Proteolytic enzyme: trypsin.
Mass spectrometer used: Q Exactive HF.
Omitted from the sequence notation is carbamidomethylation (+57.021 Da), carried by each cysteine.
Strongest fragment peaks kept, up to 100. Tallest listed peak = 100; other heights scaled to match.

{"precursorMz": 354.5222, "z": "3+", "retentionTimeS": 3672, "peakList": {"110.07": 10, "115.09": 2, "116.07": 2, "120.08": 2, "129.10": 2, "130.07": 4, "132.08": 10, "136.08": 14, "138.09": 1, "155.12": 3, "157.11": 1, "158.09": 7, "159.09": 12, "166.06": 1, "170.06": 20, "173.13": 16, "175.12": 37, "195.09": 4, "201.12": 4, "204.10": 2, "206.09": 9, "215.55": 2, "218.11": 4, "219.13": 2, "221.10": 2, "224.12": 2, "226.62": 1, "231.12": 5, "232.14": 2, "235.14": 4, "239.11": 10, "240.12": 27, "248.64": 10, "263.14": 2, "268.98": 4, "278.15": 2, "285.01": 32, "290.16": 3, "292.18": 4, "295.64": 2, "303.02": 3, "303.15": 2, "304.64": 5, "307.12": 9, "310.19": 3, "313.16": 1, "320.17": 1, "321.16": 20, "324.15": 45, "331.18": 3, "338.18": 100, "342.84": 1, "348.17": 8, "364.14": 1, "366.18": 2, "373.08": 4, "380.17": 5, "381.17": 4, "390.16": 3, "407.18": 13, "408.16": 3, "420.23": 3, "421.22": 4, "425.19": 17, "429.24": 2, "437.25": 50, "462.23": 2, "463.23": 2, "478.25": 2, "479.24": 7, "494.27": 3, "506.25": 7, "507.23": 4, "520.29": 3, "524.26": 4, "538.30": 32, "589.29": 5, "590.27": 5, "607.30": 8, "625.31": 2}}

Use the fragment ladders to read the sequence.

Precursor at m/z 354.5222 and 3+, hence neutral mass 1060.545 Da.

Stepping through the y ions from the C-terminus, beginning from water plus a proton (19.018):
y1 175.12: +156.10 = R
y2 338.18: +163.06 = Y
y3 437.25: +99.07 = V
y4 538.30: +101.05 = T
Gap from the last y ion to MH+: 523.25 = an open gap

Start at 1.007 (a proton) and follow the b series from the N-terminus:
b2 324.15: +323.14 = a gap consistent with H + W
b3 425.19: +101.04 = T
b4 524.26: +99.07 = V
b5 625.31: +101.05 = T
MH+ - H2O - last b ion: 418.23 = an open gap

The steps fix <323.14>TVTVYR, where a mass stands for residues that they leave open.

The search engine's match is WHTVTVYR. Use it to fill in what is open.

WH accounts for the 323.14 gap (calc. 323.138).
Its calculated mass is 1060.545 Da, and the precursor gives 1060.545.

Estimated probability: 99%
Identified fragments: 175.12 y1; 338.18 y2; 437.25 y3; 219.13 y3 2+; 538.30 y4; 324.15 b2; 425.19 b3; 524.26 b4; 625.31 b5; 313.16 b5 2+; 157.11 y1-H2O; 158.09 y1-NH3; 320.17 y2-H2O; 321.16 y2-NH3; 420.23 y3-NH3; 520.29 y4-H2O; 429.24 y7-H2O 2+; 407.18 b3-H2O; 204.10 b3-H2O 2+; 506.25 b4-H2O; 607.30 b5-H2O; 173.13 int. TV-CO; 201.12 int. TV; 221.10 int. HT-H2O; 235.14 int. VY-CO; 239.11 int. HT; 263.14 int. VY; 110.07 immonium H; 136.08 immonium Y; 159.09 immonium W